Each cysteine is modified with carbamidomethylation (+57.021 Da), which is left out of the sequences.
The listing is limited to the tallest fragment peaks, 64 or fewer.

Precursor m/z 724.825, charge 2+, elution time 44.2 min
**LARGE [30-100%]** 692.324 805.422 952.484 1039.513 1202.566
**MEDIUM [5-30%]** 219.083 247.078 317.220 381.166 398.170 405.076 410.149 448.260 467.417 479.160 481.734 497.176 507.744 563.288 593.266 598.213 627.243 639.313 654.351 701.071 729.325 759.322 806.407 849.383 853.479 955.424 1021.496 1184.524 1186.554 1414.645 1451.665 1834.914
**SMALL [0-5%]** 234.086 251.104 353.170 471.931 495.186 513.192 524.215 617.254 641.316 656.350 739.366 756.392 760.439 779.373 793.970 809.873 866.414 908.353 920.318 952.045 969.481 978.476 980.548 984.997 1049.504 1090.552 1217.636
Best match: DMYSFLEDMGLK
Confidence in the match: near certain
Cleavages seen: 8 of 11
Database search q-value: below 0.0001
Protein match: Alpha-2-macroglobulin (A2M, P01023)
Position in protein: 665-676
Residues the ladder does not order: D1-M2, G10-K12
Peak assignments:
mz,ion
219.083,a2
247.078,b2
251.104,int. YS
317.220,y3
398.170,int. YSF
448.260,y4
479.160,b4-H2O
497.176,b4
563.288,y5
692.324,y6
805.422,y7
952.484,y8
1021.496,y9-H2O
1039.513,y9
1202.566,y10

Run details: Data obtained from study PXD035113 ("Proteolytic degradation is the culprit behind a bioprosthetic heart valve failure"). The sample was taken from Homo sapiens. The digesting enzyme was trypsin. Data were collected on maXis.